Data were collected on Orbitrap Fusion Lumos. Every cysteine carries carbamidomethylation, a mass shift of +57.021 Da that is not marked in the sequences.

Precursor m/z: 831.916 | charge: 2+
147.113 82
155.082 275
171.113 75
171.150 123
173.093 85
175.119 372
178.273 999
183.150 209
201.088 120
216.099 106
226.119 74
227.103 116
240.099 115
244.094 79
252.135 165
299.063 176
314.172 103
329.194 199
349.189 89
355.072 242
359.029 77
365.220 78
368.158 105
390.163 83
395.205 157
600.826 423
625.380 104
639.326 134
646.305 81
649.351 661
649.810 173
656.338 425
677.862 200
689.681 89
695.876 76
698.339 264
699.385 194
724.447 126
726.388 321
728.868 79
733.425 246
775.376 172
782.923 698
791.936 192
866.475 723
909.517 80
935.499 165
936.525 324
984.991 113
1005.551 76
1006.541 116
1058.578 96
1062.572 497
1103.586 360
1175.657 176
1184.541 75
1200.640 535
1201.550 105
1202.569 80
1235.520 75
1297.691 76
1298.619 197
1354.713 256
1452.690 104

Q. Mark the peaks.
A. 155.08 int PG; 175.12 y(1); 183.15 a(2); 252.14 int PGP; 329.19 y(3); 349.19 int PGPP; 365.22 b(4); 600.83 y(12)-H3PO4++; 649.35 y(13)-H3PO4++; 649.81 y(12)++; 656.34 y(6); 677.86 y(14)-H3PO4++; 698.34 y(13)++; 699.39 b(8)-H3PO4; 726.39 y(15)-H3PO4++; 775.38 y(15)++; 782.92 precursor-H3PO4++; 866.48 y(8); 909.52 b(10)-H3PO4; 935.50 y(9)-H3PO4; 1103.59 y(11)-H3PO4; 1184.54 y(11)-NH3; 1200.64 y(12)-H3PO4; 1297.69 y(13)-H3PO4; 1298.62 y(12); 1354.71 y(14)-H3PO4; 1452.69 y(14)

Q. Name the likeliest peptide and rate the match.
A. LPGPPPAS[Phospho]PIPTEGPR
Confidence: 99%

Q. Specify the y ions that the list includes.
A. y1, y3, y6, y8, y12, y13, y14 and y15.

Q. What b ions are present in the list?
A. b4.

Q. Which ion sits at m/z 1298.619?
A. m/z 1298.619 = y(12); the last 12 residues (PPASPIPTEGPR), charge 1+.